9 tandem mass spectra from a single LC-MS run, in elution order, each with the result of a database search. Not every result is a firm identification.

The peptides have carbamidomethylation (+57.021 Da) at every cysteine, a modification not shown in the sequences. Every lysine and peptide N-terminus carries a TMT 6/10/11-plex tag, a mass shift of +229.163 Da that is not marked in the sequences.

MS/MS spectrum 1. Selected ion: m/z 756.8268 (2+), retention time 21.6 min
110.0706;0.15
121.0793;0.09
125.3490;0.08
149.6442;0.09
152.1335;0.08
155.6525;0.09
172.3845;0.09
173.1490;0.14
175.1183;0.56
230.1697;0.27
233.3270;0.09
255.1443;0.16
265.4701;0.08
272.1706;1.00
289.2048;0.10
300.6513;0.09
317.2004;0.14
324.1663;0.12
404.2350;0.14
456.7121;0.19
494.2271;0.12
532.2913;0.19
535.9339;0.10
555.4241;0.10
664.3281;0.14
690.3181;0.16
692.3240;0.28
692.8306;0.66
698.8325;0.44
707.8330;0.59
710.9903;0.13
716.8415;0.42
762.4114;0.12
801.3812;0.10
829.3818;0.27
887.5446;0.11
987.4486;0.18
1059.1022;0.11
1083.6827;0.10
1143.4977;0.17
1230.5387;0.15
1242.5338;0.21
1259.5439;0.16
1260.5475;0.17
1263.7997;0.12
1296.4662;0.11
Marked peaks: 110.0706 immonium H, 175.1183 y1, 230.1697 cleaved tag, 255.1443 y2-NH3, 272.1706 y2, 289.2048 a1, 317.2004 b1, 404.2350 b2, 456.7121 b6-H2O(2+), 494.2271 b7(2+), 532.2913 b3, 664.3281 a4, 692.3240 b4, 707.8330 parent-H3PO4(2+), 801.3812 a5, 829.3818 b5, 987.4486 b7, 1143.4977 b9-H3PO4
Peptide matches:
#1 SSQCHTGSS[+79.9663]PR: 90%
#2 SSQCHT[+79.9663]GSSPR: 5%
Too few site-determining ions to place the modification firmly.
Modifications: phosphorylation on S9 | Formula: C53[13C]4H95N19[15N]O24PS | Residues whose order the peaks leave open: T6-G7, S8-S9

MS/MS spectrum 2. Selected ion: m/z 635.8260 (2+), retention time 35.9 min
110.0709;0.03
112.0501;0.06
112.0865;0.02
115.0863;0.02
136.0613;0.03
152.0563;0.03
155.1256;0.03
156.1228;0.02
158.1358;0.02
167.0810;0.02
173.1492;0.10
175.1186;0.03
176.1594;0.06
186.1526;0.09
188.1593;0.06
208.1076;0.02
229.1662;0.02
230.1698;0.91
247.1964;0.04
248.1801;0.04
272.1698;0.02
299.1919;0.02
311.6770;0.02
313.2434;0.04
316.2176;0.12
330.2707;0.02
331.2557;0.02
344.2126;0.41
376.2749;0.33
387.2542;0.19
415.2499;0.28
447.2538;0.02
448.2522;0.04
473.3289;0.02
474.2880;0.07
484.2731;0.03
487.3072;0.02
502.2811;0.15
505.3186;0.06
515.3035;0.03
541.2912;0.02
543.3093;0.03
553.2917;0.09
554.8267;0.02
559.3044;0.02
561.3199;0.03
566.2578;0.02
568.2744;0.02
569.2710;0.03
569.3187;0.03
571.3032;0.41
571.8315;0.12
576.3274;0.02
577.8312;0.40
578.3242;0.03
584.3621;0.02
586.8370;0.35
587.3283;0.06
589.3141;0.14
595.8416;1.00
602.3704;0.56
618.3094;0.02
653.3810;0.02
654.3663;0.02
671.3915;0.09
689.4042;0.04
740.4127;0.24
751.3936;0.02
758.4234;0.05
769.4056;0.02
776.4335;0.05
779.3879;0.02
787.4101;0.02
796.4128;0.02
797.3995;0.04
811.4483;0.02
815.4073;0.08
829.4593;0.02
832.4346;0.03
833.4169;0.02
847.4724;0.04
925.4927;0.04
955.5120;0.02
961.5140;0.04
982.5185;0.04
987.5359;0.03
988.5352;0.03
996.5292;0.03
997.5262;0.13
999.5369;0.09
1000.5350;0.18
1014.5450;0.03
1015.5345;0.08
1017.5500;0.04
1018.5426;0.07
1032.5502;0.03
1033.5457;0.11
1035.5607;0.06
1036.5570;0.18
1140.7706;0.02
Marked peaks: 230.1698 cleaved tag, 316.2176 a1, 344.2126 b1, 376.2749 y1, 387.2542 a2, 415.2499 b2, 474.2880 a3, 484.2731 b3-H2O, 487.3072 y2-H2O, 502.2811 b3, 505.3186 y2, 571.3032 b4-H3PO4, 584.3621 y3-H2O, 586.8370 parent-H3PO4(2+), 602.3704 y3, 671.3915 y4-H3PO4, 758.4234 y5-H3PO4, 797.3995 b6-H3PO4, 829.4593 y6-H3PO4
Peptide matches:
#1 NASS[+79.9663]PEK: 98%
Modifications: phosphorylation on S4 | Formula: C45[13C]8H90N11[15N]2O20P | Residues whose order the peaks leave open: none

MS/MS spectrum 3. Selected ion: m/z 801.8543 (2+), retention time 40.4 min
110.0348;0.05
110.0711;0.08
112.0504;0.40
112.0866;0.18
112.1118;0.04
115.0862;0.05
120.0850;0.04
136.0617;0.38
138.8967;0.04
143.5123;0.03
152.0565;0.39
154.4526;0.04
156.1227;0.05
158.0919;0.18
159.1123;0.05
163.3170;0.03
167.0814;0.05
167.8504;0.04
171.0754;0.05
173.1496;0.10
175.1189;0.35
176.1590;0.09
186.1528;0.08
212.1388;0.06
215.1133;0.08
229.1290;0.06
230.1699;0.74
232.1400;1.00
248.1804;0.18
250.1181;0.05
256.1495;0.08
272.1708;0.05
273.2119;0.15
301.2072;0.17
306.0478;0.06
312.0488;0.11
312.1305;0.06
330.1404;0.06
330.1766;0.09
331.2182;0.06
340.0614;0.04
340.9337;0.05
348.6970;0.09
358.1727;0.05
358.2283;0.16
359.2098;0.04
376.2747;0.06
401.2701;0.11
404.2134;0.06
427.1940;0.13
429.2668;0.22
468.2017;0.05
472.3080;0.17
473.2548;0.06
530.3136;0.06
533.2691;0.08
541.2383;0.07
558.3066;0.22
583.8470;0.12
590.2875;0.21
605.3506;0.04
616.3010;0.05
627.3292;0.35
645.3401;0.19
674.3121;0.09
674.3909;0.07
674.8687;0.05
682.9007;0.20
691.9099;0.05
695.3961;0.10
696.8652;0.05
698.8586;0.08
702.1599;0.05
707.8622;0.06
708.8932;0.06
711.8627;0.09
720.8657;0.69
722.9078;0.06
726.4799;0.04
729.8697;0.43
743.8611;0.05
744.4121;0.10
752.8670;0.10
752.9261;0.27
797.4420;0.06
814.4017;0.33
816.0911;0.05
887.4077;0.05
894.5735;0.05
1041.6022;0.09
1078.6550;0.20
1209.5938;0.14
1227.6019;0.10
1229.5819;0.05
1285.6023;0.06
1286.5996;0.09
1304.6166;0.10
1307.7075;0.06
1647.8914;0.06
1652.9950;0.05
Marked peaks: 112.0866 immonium R-NH3, 158.0919 y1-NH3, 175.1189 y1, 215.1133 y2-NH3, 230.1699 cleaved tag, 232.1400 y2, 273.2119 a1, 301.2072 b1, 330.1404 y3-NH3, 358.2283 b2, 401.2701 a3, 429.2668 b3, 530.3136 a4, 533.2691 y5, 558.3066 b4, 616.3010 y6-CH4SO, 627.3292 b5-H2O, 645.3401 b5, 752.8670 parent-H3PO4(2+)
Peptide matches:
#1 AGAESPT[+79.9663]M[+15.9949]SVDGR: 70%
#2 AGAES[+79.9663]PTM[+15.9949]SVDGR: 20%
#3 AGAESPTM[+15.9949]S[+79.9663]VDGR: 5%
Too few site-determining ions to place the modification firmly.

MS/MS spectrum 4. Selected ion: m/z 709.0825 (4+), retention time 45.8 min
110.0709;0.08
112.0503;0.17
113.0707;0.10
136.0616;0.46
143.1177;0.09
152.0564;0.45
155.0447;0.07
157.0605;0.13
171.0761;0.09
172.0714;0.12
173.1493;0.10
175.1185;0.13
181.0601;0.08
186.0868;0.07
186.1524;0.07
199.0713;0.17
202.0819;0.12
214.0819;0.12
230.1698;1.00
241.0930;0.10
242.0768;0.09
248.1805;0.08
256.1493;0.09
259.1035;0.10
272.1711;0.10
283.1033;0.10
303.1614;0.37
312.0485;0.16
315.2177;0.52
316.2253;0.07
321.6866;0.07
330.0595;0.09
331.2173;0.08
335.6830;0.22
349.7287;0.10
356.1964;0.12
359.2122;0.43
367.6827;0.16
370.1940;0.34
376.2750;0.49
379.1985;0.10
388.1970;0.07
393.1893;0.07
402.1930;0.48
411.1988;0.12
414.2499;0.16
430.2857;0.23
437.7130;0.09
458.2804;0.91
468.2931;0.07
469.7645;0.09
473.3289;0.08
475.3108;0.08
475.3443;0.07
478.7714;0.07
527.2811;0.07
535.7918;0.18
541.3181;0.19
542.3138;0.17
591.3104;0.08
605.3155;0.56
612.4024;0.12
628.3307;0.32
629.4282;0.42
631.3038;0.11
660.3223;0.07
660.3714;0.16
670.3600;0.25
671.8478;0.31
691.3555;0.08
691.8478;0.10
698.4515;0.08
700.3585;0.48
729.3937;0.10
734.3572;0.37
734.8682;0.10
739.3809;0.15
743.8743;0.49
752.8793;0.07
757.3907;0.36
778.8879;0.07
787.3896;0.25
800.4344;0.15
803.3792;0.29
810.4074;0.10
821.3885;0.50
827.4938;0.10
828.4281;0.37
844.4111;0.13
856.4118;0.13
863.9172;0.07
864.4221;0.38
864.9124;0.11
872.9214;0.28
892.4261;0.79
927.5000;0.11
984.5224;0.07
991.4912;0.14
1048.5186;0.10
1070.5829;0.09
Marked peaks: 172.0714 int. GN, 186.0868 int. GQ, 202.0819 int. NS, 230.1698 cleaved tag, 241.0930 int. GNS-H2O, 259.1035 int. GNS, 315.2177 y3(2+), 331.2173 a1, 349.7287 y4-H3PO4(2+), 359.2122 b1, 376.2750 y1, 414.2499 y5-H3PO4(2+), 430.2857 a2, 458.2804 b2, 478.7714 y6-H3PO4(2+), 535.7918 y7-H3PO4(2+), 541.3181 b3-CH4SO, 605.3155 b3, 612.4024 y3-NH3, 628.3307 y9-H3PO4(2+), 629.4282 y3, 670.3600 b4-CH4SO, 671.8478 y10-H3PO4(2+), 698.4515 y4-H3PO4, 700.3585 y11-H3PO4(2+), 734.3572 b4, 743.8743 y12-H3PO4(2+), 757.3907 b5-CH4SO, 787.3896 y13-H3PO4(2+), 803.3792 b5-H2O, 821.3885 b5, 827.4938 y5-H3PO4, 828.4281 b6-CH4SO, 844.4111 y14-H3PO4(2+), 872.9214 y15-H3PO4(2+), 892.4261 b6, 927.5000 b7-CH4SO, 984.5224 b8-CH4SO, 991.4912 b7, 1048.5186 b8, 1070.5829 y7-H3PO4
Peptide matches:
#1 EVM[+15.9949]ESAVGNSSGSGQNEES[+79.9663]PRK: 99%
Modifications: oxidation on M3 and phosphorylation on S19 | Formula: C105[13C]8H188N31[15N]2O47PS | Residues whose order the peaks leave open: N9-S19, P20-R21

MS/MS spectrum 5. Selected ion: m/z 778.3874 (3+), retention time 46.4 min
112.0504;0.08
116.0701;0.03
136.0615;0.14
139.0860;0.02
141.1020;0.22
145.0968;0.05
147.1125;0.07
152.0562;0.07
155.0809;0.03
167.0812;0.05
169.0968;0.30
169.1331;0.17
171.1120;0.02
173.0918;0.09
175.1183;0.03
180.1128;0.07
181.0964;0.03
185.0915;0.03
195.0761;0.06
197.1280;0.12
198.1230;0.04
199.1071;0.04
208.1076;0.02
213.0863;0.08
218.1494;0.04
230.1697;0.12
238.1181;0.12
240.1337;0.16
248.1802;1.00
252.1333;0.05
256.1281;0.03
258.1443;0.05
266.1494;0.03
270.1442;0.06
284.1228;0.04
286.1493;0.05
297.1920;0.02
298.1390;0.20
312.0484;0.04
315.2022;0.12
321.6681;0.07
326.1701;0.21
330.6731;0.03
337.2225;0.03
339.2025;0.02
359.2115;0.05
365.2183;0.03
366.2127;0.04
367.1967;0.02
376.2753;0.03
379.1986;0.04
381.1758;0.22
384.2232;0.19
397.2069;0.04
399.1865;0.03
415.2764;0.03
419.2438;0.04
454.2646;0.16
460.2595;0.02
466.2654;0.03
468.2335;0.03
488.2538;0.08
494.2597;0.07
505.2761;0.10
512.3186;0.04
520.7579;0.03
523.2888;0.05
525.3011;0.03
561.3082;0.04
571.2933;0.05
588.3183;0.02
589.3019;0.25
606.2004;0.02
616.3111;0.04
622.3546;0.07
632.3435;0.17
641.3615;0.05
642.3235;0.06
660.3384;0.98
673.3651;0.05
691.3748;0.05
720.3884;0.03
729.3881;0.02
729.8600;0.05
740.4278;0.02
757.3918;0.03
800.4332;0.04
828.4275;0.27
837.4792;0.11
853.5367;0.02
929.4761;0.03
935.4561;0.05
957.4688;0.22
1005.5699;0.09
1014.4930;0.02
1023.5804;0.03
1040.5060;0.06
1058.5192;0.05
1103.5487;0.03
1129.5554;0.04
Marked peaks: 175.1183 y1, 258.1443 y4(2+), 367.1967 b5-H2O(2+), 828.4275 y7, 957.4688 y8, 1014.4930 y9
Peptide matches:
#1 HEPSAVPATEAGEGQQPWGR: 90%
Modifications: only the fixed ones | Formula: C98[13C]4H154N29[15N]O33 | Residues whose order the peaks leave open: H1-A11, G14-Q16, P17-G19

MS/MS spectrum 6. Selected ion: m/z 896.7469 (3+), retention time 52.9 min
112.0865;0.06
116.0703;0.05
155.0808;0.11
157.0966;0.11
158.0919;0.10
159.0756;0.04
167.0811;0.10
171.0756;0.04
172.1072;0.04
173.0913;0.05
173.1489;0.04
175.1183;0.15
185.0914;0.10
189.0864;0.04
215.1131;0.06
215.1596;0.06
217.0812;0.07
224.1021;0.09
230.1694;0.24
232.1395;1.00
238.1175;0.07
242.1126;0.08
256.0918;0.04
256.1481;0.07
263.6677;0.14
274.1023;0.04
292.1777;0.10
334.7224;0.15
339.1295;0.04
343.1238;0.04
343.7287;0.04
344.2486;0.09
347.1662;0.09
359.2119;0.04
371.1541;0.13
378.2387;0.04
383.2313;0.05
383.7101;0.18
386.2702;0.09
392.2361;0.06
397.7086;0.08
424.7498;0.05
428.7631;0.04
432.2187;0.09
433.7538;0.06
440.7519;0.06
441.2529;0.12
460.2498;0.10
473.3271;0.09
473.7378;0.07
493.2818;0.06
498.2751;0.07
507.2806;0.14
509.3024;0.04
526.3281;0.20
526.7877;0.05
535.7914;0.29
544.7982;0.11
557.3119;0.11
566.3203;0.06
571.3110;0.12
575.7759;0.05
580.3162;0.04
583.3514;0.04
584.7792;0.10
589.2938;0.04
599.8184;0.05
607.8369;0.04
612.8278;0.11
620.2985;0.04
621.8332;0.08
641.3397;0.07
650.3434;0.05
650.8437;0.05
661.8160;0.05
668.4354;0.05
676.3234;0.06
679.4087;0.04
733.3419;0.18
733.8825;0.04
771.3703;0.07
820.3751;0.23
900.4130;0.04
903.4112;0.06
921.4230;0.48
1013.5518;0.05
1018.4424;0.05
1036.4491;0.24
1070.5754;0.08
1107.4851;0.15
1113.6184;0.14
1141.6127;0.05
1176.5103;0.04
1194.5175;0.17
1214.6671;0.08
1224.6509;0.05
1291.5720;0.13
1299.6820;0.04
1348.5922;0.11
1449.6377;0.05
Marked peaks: 112.0865 immonium R-NH3, 155.0808 int. GP, 157.0966 int. PS-CO, 158.0919 y1-NH3, 159.0756 int. TG, 167.0811 int. PS-H2O, 171.0756 int. ST-H2O, 173.0913 int. AT, 175.1183 y1, 185.0914 int. PS, 189.0864 int. ST, 215.1131 y2-NH3, 217.0812 int. DT, 224.1021 int. GPS-H2O, 230.1694 cleaved tag, 232.1395 y2, 242.1126 int. GPS, 256.0918 int. SAD-H2O, 263.6677 b3-H3PO4(2+), 274.1023 int. SAD, 292.1777 b4-H3PO4(2+), 347.1662 y3, 371.1541 int. PSAD, 386.2702 b1, 392.2361 b6-H3PO4(2+), 397.7086 b5(2+), 432.2187 b6-H2O(2+), 460.2498 y4, 507.2806 b8-H3PO4(2+), 526.3281 b3-H3PO4, 535.7914 b9-H3PO4(2+), 571.3110 b10-H3PO4(2+), 575.7759 b9-H2O(2+), 583.3514 b4-H3PO4, 584.7792 b9(2+), 589.2938 y5, 620.2985 b10(2+), 621.8332 b11-H3PO4(2+), 650.3434 b12-H3PO4(2+), 650.8437 b12-H3PO4(2+) M+1, 661.8160 b11-H2O(2+), 676.3234 y6, 733.3419 y7, 820.3751 y8, 903.4112 y9-H2O, 921.4230 y9, 1013.5518 b8-H3PO4, 1018.4424 y10-H2O, 1036.4491 y10, 1070.5754 b9-H3PO4, 1107.4851 y11, 1141.6127 b10-H3PO4, 1176.5103 y12-H2O, 1194.5175 y12, 1291.5720 y13, 1299.6820 b12-H3PO4, 1348.5922 y14, 1449.6377 y15
Peptide matches:
#1 RAS[+79.9663]GLSTEGATGPSADTSGSELDGR: 99%
Modifications: phosphorylation on S3 | Formula: C101[13C]4H176N32[15N]O47P | Residues whose order the peaks leave open: A2-L5, S6-G9

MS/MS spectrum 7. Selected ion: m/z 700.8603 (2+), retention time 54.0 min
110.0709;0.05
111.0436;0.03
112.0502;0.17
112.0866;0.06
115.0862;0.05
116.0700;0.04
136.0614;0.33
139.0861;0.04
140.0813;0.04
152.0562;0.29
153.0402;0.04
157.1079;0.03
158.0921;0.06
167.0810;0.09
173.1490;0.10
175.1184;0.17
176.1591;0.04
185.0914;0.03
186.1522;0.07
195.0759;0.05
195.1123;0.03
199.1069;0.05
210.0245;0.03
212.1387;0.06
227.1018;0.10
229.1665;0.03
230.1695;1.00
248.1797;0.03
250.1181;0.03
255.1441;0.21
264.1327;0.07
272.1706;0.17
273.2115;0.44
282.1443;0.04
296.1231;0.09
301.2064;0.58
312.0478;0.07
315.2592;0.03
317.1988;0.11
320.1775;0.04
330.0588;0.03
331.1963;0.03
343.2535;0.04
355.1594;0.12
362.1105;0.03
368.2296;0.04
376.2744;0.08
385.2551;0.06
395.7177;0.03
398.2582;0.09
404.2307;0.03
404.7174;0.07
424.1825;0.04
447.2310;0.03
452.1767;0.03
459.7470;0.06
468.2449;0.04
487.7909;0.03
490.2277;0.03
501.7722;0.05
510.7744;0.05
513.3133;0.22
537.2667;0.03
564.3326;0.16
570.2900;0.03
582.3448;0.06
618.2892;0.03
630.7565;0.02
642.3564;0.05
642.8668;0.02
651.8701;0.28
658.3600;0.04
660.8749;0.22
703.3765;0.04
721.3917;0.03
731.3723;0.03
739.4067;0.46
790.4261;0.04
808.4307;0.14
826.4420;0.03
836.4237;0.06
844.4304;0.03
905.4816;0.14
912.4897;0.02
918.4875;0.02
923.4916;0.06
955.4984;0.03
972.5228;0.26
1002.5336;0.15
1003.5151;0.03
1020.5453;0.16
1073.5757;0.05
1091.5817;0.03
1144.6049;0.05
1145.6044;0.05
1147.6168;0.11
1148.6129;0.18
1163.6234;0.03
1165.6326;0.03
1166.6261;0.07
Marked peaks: 112.0866 immonium R-NH3, 157.1079 y1-H2O, 158.0921 y1-NH3, 175.1184 y1, 230.1695 cleaved tag, 255.1441 y2-NH3, 272.1706 y2, 273.2115 a1, 301.2064 b1, 355.1594 int. PEQ, 362.1105 int. PPS[+79.9663], 368.2296 y3-NH3, 385.2551 y3, 398.2582 b2, 404.7174 y7-H3PO4(2+), 468.2449 int. PEQL, 501.7722 y9-H3PO4(2+), 513.3133 y4, 564.3326 b4-H3PO4, 642.3564 y5, 651.8701 parent-H3PO4(2+), 721.3917 y6-H2O, 739.4067 y6, 790.4261 b6-H3PO4, 808.4307 y7-H3PO4, 905.4816 y8-H3PO4, 918.4875 b7-H3PO4, 1002.5336 y9-H3PO4
Peptide matches:
#1 APPS[+79.9663]PEQLPR: 99%
Modifications: phosphorylation on S4 | Formula: C56[13C]4H99N15[15N]O20P | Residues whose order the peaks leave open: P3-S4

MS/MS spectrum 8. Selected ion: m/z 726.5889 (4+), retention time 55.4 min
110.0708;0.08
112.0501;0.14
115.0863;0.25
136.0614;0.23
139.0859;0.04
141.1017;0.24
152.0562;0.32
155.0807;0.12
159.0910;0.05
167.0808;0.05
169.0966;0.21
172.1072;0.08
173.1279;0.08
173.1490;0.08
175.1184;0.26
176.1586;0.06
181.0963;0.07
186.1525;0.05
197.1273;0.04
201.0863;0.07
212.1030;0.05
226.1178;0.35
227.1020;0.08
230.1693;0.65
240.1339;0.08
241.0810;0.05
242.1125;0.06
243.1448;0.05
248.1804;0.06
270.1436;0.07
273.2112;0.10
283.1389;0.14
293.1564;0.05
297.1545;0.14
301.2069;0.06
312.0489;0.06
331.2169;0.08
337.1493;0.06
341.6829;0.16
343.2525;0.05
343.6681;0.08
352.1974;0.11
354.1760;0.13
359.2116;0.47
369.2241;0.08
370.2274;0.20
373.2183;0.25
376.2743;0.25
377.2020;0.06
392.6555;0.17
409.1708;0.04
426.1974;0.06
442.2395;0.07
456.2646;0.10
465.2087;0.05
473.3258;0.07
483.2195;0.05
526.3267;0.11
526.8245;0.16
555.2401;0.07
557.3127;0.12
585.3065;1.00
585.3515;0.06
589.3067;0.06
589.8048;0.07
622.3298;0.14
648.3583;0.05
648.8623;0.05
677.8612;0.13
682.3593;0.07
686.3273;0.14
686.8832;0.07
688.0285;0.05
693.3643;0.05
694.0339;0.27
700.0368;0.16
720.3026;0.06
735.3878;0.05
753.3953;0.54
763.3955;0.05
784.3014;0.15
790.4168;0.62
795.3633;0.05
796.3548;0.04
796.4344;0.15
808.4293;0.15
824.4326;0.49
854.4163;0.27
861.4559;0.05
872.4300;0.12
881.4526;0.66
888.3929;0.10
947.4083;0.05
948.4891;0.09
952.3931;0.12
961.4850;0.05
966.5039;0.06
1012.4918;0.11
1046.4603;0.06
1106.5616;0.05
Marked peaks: 175.1184 y1, 226.1178 int. AGP, 230.1693 cleaved tag, 240.1339 int. PAA, 283.1389 int. GPQ, 297.1545 int. PQA, 331.2169 a1, 343.6681 y6-H3PO4(2+), 354.1760 int. AGPQ, 359.2116 b1, 373.2183 y3, 392.6555 y6(2+), 426.1974 int. PQAE, 442.2395 y4-H3PO4, 456.2646 b2, 555.2401 int. PQAEE, 557.3127 a3, 585.3065 b3, 682.3593 b4, 686.3273 y6-H3PO4, 720.3026 y6-CH4SO, 735.3878 b5-H2O, 753.3953 b5, 784.3014 y6, 796.4344 a6, 824.4326 b6, 854.4163 y8-H3PO4, 881.4526 b7, 888.3929 y8-CH4SO, 952.3931 y8, 1012.4918 y10-H3PO4, 1046.4603 y10-CH4SO, 1106.5616 b9
Peptide matches:
#1 EPEPAAGPQAEESATVSAPAPM[+15.9949]S[+79.9663]PTR: 99%
Modifications: oxidation on M22 and phosphorylation on S23 | Formula: C116[13C]4H193N31[15N]O47PS | Residues whose order the peaks leave open: P8-Q9, A10-A18, P19-A20, P21-S23, P24-T25

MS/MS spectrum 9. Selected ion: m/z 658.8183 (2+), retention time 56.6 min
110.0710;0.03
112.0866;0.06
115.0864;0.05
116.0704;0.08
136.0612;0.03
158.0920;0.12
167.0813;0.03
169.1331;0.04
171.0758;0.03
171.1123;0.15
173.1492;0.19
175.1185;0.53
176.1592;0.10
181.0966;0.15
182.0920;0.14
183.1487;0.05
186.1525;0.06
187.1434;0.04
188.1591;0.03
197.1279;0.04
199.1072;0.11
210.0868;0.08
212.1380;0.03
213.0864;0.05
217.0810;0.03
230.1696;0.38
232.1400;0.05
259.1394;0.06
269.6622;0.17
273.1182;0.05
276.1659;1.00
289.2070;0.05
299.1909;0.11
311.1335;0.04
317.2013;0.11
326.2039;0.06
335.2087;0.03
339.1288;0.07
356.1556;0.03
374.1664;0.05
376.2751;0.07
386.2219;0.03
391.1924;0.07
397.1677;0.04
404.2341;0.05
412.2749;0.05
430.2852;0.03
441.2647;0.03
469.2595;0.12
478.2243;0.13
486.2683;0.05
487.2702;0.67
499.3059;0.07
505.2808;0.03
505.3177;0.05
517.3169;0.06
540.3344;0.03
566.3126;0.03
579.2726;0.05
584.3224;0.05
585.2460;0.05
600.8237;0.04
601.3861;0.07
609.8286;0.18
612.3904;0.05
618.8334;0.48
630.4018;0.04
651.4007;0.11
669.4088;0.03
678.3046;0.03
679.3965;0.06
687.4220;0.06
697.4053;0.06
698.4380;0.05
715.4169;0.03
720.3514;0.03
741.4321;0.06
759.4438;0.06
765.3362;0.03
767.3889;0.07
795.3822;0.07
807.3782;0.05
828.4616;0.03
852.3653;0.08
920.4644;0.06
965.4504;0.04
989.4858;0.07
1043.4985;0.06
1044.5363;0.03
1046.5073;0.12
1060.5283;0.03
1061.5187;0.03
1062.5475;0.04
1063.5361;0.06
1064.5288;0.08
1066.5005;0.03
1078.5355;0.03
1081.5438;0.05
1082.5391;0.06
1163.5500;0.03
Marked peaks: 112.0866 immonium R-NH3, 158.0920 y1-NH3, 175.1185 y1, 230.1696 cleaved tag, 273.1182 y2-NH3, 374.1664 y3-NH3, 391.1924 y3, 397.1677 b1, 412.2749 b2-H3PO4, 478.2243 y4, 499.3059 b3-H3PO4, 579.2726 b3-H2O, 609.8286 parent-H3PO4(2+), 612.3904 b4-H3PO4, 720.3514 y6, 741.4321 b5-H3PO4, 807.3782 y7, 828.4616 b6-H3PO4, 920.4644 y8, 1044.5363 b8-H3PO4
Peptide matches:
#1 S[+79.9663]LSLESTDR: 98%
Modifications: phosphorylation on S1 | Formula: C48[13C]4H91N13[15N]O23P | Residues whose order the peaks leave open: L4-E5, T7-D8

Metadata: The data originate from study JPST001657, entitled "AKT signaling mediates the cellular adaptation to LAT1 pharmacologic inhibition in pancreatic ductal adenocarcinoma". Taxonomy: Homo sapiens. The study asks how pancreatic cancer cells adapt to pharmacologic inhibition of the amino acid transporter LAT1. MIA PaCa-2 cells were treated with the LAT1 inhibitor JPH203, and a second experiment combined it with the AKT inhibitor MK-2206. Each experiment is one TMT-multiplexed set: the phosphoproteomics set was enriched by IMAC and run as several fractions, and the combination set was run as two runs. Cleaved with trypsin. Instrument used: Q Exactive.